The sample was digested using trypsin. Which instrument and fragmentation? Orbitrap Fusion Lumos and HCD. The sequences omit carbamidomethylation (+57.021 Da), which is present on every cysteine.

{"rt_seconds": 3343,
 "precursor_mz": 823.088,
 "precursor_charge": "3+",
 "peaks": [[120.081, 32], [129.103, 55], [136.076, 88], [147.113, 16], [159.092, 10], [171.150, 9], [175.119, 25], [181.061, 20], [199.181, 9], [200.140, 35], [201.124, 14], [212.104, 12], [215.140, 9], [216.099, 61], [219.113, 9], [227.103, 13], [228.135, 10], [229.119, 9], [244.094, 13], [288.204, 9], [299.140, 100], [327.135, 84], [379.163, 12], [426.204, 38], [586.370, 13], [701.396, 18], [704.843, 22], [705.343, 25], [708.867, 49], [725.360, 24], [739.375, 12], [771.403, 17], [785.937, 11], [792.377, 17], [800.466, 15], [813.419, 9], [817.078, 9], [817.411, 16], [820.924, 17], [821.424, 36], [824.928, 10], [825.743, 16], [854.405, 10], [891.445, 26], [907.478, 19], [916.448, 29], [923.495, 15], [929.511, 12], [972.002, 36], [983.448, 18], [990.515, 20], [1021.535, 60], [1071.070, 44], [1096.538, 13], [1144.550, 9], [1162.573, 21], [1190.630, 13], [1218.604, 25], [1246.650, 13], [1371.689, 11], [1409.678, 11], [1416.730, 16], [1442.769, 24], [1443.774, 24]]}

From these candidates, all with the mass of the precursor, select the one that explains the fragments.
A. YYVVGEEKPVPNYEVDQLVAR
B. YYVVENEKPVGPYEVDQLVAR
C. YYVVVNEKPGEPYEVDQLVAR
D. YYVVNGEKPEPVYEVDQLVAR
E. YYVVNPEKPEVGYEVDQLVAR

B (YYVVENEKPVGPYEVDQLVAR).

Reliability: 99%
Fragment assignments: 299.14 a2; 136.08 immonium Y; 327.14 b2; 216.10 int EN-CO; 1021.54 y18^2; 1071.07 y19^2; 426.20 b3; 972.00 y17^2; 175.12 y1; 1443.77 y13 13C; 1442.77 y13; 907.48 y16^2; 701.40 y6; 817.41 parent-NH3^3; 800.47 y7; 201.12 int VE-CO; 586.37 y5; 1246.65 y11; 244.09 int EN; 929.51 y8; 785.94 y14^2; 229.12 int VE
Likely co-fragmented peptide: NLPESLVVTSVDDAGK/2 at m/z 822.43, with 147.11 y1; 228.14 b2; 792.38 y8; 891.45 y9; 990.52 y10; 1190.63 y12; 1416.73 y14